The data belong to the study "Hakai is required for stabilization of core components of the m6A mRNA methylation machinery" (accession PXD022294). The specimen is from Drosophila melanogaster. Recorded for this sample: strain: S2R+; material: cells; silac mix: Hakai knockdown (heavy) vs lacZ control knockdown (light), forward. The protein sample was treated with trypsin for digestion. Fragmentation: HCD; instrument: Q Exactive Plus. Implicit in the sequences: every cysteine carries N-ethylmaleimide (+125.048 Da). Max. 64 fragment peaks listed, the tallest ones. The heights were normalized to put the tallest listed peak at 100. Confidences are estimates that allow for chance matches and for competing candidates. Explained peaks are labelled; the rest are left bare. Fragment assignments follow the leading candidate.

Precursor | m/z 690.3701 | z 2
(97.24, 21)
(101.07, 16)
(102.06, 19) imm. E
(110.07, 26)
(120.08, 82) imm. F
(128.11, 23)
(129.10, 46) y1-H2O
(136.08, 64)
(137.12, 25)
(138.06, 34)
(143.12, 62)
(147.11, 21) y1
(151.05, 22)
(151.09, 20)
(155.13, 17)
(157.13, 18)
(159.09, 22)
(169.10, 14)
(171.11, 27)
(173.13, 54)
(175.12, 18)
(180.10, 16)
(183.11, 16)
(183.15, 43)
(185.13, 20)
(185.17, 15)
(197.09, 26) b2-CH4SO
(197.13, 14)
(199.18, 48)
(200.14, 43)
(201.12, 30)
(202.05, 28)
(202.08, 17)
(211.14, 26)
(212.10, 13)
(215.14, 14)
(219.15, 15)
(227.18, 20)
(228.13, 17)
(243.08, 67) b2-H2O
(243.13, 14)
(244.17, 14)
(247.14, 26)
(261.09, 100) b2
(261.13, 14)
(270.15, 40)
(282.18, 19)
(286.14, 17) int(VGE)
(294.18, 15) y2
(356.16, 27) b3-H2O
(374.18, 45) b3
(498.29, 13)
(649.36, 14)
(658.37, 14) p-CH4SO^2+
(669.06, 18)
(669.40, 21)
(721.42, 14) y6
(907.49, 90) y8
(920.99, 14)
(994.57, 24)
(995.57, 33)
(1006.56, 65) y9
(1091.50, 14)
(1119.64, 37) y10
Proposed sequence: (+42.01)-AM(+15.99)IVGEITNVFK (80%); or something unlisted (20%)